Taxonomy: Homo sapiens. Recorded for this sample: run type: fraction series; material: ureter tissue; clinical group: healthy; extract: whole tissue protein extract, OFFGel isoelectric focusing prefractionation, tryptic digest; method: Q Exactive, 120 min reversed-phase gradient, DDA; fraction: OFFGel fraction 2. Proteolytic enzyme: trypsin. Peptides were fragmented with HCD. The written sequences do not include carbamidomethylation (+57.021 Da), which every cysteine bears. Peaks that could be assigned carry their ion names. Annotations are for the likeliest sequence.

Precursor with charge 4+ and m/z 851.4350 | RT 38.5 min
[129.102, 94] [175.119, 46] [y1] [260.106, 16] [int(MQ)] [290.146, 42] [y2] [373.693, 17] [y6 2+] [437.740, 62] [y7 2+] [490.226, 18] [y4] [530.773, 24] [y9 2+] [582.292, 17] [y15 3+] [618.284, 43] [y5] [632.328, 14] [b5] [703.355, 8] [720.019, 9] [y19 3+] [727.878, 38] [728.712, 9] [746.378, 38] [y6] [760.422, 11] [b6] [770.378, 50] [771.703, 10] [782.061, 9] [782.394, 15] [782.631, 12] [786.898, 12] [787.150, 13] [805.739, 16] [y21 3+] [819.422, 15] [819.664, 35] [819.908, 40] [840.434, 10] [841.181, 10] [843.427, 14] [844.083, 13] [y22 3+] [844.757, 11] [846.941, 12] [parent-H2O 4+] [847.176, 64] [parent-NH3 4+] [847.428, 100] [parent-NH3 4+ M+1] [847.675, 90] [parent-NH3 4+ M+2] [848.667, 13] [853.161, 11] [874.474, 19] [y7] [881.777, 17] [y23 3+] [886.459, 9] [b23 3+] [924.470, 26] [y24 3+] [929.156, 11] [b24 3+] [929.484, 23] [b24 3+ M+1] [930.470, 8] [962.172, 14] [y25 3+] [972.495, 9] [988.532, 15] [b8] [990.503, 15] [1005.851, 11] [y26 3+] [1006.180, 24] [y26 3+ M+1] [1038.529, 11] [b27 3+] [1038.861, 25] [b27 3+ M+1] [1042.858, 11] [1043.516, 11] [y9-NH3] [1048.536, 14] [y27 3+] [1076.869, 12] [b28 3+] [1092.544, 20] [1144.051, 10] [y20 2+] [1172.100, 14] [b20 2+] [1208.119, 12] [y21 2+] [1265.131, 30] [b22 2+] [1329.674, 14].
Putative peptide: KMQMLKLDKENAIDRAEQAEADKKQAEDR
How sure: high
Competing matches: n/a
PTMs: none
Matched intensity: 65%
Protein match: Tropomyosin beta chain (TPM2, P07951)
Position in protein: 7-35
Species: Homo sapiens
Observed mass: 3401.711 Da
Order not fixed by the main ion series: K1-M2, N11-D14, R15-E20, A21-D22, A26-E27